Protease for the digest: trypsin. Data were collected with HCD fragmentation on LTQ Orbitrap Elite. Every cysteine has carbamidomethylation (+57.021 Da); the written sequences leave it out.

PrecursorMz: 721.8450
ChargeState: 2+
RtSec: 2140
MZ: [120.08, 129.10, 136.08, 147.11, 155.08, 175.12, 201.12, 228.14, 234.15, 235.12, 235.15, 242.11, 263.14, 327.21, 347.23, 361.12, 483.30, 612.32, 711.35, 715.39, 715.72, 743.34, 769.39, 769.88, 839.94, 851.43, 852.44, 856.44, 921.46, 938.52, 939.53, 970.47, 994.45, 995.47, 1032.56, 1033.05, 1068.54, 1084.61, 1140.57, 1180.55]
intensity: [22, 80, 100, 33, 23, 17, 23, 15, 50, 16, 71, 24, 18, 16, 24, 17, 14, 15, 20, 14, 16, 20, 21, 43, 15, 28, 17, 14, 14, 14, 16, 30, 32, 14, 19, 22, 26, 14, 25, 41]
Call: YVSVGTTYYFN[+0.9840]K
Confidence: 40%
Close rivals: none
Measured neutral mass: 1441.675 Da
Assigned peaks: immonium F 120.08; y1-H2O 129.10; immonium Y 136.08; y1 147.11; a2 235.15; b2 263.14; y8 994.45; y10 1180.55